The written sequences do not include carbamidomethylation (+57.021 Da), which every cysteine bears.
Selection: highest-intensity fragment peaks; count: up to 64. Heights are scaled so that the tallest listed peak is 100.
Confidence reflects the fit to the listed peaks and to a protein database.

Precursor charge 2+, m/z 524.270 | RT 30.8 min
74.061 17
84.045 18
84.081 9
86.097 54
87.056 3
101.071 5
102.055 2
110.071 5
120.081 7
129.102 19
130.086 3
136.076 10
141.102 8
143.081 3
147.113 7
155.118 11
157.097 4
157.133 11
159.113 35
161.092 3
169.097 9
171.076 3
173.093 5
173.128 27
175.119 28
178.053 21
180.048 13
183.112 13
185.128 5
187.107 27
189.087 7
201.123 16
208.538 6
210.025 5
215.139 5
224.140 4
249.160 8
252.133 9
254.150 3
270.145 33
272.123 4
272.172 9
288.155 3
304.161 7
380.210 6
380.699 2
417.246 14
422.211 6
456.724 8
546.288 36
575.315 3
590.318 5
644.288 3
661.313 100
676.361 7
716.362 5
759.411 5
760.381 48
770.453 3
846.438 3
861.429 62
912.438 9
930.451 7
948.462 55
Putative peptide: VSTVDELER (prob. 0.99)
PTMs: none
Formula: C43H74N12O18
Explained intensity: 71%
Bond coverage: 8 of 8
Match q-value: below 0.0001
Taxon: Amycolatopsis mediterranei
Observed mass: 1046.525 Da
Order not fixed by the main ion series: none
Peak identities: 74.061 is immonium T | 84.045 is immonium E-H2O | 86.097 is immonium L/I | 102.055 is immonium E | 159.113 is a2 | 161.092 is internal ST-CO | 169.097 is b2-H2O | 171.076 is internal ST-H2O | 173.128 is internal TV-CO | 175.119 is y1 | 183.112 is internal TV-H2O | 187.107 is b2 | 189.087 is internal ST | 201.123 is internal TV | 270.145 is b3-H2O | 288.155 is b3 | 304.161 is y2 | 380.699 is y6++ | 417.246 is y3 | 422.211 is y7-H2O++ | 546.288 is y4 | 644.288 is y5-NH3 | 661.313 is y5 | 760.381 is y6 | 861.429 is y7 | 930.451 is y8-H2O | 948.462 is y8

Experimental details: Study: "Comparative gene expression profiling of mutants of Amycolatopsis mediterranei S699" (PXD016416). Derived from Amycolatopsis mediterranei S699. Sample conditions: material: cells. Digested with trypsin. Instrument used: Q Exactive.